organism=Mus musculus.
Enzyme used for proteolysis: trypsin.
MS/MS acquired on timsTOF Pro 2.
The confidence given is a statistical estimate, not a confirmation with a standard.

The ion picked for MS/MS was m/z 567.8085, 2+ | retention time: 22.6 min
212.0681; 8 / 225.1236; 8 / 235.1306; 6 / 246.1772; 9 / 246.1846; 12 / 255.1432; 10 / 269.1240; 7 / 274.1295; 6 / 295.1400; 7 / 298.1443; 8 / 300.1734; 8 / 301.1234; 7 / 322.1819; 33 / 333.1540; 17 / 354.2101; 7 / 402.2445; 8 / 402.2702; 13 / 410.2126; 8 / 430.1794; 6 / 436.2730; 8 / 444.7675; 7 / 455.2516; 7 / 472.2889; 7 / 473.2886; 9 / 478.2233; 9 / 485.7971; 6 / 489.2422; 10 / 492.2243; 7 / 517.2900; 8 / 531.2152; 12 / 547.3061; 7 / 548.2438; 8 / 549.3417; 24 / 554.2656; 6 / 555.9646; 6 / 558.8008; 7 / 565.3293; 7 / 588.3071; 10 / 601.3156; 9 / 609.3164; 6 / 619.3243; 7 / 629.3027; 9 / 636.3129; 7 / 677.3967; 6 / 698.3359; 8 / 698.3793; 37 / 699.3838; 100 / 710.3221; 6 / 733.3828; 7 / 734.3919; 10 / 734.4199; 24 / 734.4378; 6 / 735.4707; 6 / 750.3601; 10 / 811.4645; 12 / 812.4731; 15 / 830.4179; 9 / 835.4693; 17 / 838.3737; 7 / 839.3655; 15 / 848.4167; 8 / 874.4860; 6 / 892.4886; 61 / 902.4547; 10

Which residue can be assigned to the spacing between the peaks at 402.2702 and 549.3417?
The spacing comes out at 147.0715. That corresponds to phenylalanine (F), residue mass 147.0684.

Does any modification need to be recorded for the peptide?
Modifications to report: none.

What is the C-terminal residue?
Lysine, symbol K.

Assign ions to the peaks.
mz,ion
892.4886,y9
549.3417,y5
734.4199,y7
333.1540,internal GQF
835.4693,y8
402.2702,y4
246.1846,y2
225.1236,b2-H2O
558.8008,precursor-H2O²⁺
874.4860,y9-H2O
677.3967,y6

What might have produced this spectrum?
ELGTGQFGVVK (99%)

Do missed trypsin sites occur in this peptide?
Zero missed sites.

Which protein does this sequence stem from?
Tyrosine-protein kinase BTK (Btk, P35991), residues 407 to 417.